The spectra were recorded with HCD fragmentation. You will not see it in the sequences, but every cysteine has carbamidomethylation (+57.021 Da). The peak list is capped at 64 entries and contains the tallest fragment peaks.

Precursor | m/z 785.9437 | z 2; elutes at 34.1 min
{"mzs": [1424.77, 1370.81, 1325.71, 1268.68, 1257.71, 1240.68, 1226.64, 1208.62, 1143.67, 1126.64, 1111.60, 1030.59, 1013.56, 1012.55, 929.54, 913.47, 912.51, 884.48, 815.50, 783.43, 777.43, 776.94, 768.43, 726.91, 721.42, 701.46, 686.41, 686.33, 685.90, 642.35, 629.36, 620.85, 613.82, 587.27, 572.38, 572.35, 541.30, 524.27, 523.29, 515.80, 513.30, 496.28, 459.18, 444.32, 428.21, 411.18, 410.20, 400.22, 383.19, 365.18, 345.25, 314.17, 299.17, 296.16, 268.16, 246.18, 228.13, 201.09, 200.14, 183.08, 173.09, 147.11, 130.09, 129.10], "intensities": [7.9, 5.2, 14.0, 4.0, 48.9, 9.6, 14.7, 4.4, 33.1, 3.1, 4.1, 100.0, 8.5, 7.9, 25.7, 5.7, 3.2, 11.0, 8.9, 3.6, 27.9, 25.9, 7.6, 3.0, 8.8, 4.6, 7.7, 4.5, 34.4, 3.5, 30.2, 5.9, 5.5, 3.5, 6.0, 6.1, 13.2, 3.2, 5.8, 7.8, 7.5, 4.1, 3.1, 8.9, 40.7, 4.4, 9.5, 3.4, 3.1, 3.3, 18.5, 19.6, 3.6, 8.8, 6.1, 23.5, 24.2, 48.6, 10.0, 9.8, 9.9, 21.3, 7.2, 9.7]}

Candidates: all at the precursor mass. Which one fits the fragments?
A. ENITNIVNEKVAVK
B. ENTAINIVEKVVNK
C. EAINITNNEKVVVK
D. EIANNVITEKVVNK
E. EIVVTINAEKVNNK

Option C. How many b and y ions does each candidate match? 5 for A, 4 for B, 23 for C, 8 for D and 3 for E.

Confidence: near certain
Peak identities: y1-H2O+ 129.10; y1-NH3+ 130.09; y1+ 147.11; a2+ 173.09; b2-H2O+ 183.08; internal IN-CO 200.14; b2+ 201.09; internal IN 228.13; y2+ 246.18; b3-H2O+ 296.16; internal AIN 299.17; b3+ 314.17; y3+ 345.25; a4+ 400.22; b4-H2O+ 410.20; b4-NH3+ 411.18; b4+ 428.21; y4+ 444.32; internal TNNE 459.18; a5+ 513.30; y9++ 515.80; b5-H2O+ 523.29; b5-NH3+ 524.27; b5+ 541.30; b11++ 613.82; y11-NH3++ 620.85; y11++ 629.36; b6+ 642.35; y12++ 685.90; y6+ 701.46; y13++ 721.42; precursor-H2O++ 776.94; precursor-NH3++ 777.43; y7+ 815.50; y8-NH3+ 912.51; y8+ 929.54; y9-NH3+ 1013.56; y9+ 1030.59; y10-NH3+ 1126.64; y10+ 1143.67; b11-H2O+ 1208.62; b11+ 1226.64; y11-NH3+ 1240.68; y11+ 1257.71; b12+ 1325.71; b13+ 1424.77